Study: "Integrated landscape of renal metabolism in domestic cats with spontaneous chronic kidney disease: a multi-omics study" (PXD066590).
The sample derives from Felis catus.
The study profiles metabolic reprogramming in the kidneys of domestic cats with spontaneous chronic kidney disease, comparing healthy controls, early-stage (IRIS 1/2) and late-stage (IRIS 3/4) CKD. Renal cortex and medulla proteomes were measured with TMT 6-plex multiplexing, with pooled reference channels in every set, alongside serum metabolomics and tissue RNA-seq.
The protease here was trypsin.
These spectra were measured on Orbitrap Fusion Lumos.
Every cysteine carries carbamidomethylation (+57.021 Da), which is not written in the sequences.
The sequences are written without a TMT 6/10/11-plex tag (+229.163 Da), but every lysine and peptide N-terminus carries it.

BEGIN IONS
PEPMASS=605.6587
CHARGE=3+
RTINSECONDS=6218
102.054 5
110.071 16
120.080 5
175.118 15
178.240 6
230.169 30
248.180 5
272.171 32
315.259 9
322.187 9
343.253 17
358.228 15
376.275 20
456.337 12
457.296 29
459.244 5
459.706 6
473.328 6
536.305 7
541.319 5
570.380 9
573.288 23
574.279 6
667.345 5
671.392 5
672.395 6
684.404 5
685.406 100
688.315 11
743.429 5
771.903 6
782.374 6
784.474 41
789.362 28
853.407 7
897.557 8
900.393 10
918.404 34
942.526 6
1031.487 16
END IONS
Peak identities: 175.118: y1 | 322.187: y2 | 459.244: y3 | 573.288: y4 | 688.315: y5 | 789.362: y6 | 918.404: y7 | 459.706: y7^2+ | 1031.487: y8 | 358.228: b1 | 457.296: b2 | 570.380: b3 | 685.406: b4 | 784.474: b5 | 897.557: b6 | 900.393: y7-H2O | 102.054: E immonium | 110.071: H immonium | 120.080: F immonium | 230.169: cleaved tag
Suggested sequence: QVIDVLETDNHFR
Match probability: 99%
Modifications: only the fixed ones | Error: +0.9 ppm | Matched intensity: 70% | Protein match: EF-hand domain-containing protein (NUCB2, A0ABI7XS89) | Protein positions: 60-72 | Precursor neutral mass: 1813.954 Da | Order not fixed by the main ion series: none